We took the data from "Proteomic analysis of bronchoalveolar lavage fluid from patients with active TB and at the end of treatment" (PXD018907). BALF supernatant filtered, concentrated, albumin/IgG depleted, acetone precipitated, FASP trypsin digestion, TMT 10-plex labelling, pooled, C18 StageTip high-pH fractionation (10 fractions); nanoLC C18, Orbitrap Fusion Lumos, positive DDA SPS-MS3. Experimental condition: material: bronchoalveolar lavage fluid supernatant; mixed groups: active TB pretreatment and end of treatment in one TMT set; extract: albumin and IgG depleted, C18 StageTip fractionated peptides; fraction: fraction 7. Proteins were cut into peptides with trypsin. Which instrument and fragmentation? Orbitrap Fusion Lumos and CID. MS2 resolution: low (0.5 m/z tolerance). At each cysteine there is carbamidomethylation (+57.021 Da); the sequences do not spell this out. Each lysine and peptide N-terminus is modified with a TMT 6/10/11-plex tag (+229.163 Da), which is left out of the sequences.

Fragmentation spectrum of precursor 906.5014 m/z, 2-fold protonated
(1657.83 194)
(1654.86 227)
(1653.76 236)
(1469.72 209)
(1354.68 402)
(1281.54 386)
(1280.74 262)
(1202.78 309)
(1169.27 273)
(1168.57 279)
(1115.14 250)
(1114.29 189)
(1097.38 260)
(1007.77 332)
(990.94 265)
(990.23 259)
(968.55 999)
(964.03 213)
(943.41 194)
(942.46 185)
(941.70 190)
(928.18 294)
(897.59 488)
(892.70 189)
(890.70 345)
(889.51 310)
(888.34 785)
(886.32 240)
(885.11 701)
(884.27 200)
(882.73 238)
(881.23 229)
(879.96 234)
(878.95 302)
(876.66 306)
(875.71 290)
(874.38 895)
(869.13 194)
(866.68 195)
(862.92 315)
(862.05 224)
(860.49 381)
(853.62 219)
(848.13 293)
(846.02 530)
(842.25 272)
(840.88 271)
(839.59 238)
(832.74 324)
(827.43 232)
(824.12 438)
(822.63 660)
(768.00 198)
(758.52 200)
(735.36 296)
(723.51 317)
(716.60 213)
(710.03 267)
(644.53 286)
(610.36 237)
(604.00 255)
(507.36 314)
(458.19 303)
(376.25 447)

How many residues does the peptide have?
Its length is 12 residues.

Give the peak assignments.
376.25 is y1+, 458.19 is b2+, 610.36 is y3+, 644.53 is b4+, 723.51 is y4+, 735.36 is y11++, 822.63 is y5+, 875.71 is b6+, 897.59 is prec-H2O++, 1097.38 is y7+, 1168.57 is y8+, 1202.78 is b9+, 1354.68 is y10+, 1469.72 is y11+

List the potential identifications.
LDSVACDVLFSK (very high)

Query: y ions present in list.
y1, y3, y4, y5, y7, y8, y10 and y11.

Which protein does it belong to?
E3 ubiquitin-protein ligase UBR4 (UBR4, Q5T4S7), residues 948 to 959.